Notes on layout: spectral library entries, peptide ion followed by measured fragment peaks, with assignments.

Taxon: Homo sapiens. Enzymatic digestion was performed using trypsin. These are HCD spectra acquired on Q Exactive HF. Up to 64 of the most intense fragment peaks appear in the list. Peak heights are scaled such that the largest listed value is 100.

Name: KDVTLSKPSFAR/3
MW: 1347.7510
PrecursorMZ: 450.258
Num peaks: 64
110.072 27
116.071 4
119.050 3
120.081 24 immonium F
129.066 5
129.103 100
130.087 17
136.076 36
141.066 4
147.113 25
155.118 4
157.098 3
158.091 5 y1-NH3
159.077 3
159.092 4
173.128 4
175.119 45 y1
185.093 3
185.165 5
187.108 6
187.144 6
197.129 16
198.123 4
201.123 4
207.113 4
210.286 6
215.104 3
215.139 8
216.134 9 a2
226.119 10 b2-H2O
227.103 4 b2-NH3
244.130 6 b2
244.164 4
249.099 4
257.140 5
260.197 8
276.171 3
289.159 13 y5(2+)
298.140 4 DVT-H2O internal
305.706 5
316.149 4 DVT internal
393.232 4
415.742 5
433.259 7
444.927 3
473.254 6
480.257 17 y4
537.294 3
541.806 3
554.786 5
559.297 4 y5-H2O
560.288 4 y5-NH3
577.310 54 y5
610.406 11
611.425 4
614.326 9
640.261 4
641.366 3
659.353 3
671.352 4
702.379 14
705.407 5 y6
792.439 11 y7
905.524 4 y8
Estimated probability: 99%

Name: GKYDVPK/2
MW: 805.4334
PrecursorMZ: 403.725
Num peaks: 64
110.072 52
112.112 13
116.071 72
120.081 94
129.103 77 y1-H2O
130.066 10
130.087 44 y1-NH3
136.076 34 immonium Y
141.066 13
141.102 15
143.082 37
143.118 14
147.113 71 y1
158.093 9
159.077 77
159.092 9
161.092 27
167.093 12
171.113 14
175.119 46
185.165 25
187.072 54
187.144 23
189.087 16
195.088 22
197.128 13
199.088 12
201.124 77
204.134 21
215.139 13
218.150 26
222.124 30
226.155 16 y2-H2O
233.165 37
244.166 53 y2
247.108 37
248.161 13
250.119 41
258.108 9
273.158 14
288.203 24
292.133 9
314.184 11
349.187 16 b3
365.219 13
374.685 9
375.187 15
387.202 10
452.251 38
453.733 11
464.214 100 b4
506.256 11
535.289 20 a5
545.306 45
551.320 28
563.283 24 b5
579.327 73
611.303 10
612.306 13
622.356 48
692.372 19
693.384 9
806.389 19
807.391 22
Estimated probability: 95%